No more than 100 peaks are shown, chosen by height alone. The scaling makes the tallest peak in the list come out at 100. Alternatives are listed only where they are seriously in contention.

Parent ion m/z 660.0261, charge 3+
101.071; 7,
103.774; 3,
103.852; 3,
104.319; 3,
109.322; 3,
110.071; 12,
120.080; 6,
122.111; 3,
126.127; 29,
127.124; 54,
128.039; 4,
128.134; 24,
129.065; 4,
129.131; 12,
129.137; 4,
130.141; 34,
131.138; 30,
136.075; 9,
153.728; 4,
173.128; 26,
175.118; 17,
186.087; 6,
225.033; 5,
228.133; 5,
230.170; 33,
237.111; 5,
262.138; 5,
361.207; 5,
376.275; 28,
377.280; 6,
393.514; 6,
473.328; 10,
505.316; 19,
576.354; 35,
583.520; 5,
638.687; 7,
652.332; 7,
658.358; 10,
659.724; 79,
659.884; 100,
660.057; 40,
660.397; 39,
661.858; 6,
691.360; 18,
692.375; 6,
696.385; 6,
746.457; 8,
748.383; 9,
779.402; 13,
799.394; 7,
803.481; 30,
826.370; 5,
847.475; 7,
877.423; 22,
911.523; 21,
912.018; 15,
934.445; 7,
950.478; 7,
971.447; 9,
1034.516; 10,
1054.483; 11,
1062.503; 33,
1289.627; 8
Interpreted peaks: reporter ion = 127.124, y3 = 576.354, reporter ion = 130.141, whole tag = 230.170, b8 = 1062.503, reporter ion = 131.138, y6 = 803.481, reporter ion = 126.127, y1 = 376.275, reporter ion = 128.134, b6 = 877.423, y2 = 505.316, b4 = 691.360, reporter ion = 129.131, b5 = 748.383, b11 = 1289.627, y5 = 746.457, b7 = 934.445, imm Q = 101.071, imm F = 120.080, int. QG = 186.087, y1 isotope = 377.280, int. IGG = 228.133, reporter ion = 129.137
Suggested sequence: [TMT6plex]-FQGEGEGQIGGLAEK[TMT6plex], probability 0.99
Molecular formula: C81[13C]8H142N20[15N]2O28 | Error: -0.4 ppm | Cleavages seen: 11 of 14 | Protein: IF rod domain-containing protein (NES, A0ABI7WPZ5) | Position in protein: 492-506 | Protein's organism: Felis catus

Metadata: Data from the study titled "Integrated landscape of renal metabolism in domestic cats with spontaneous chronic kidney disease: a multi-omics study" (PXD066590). The biological source of the sample is Felis catus. The sample: material: kidney cortex. Protease used: trypsin. The instrument used was Orbitrap Fusion Lumos.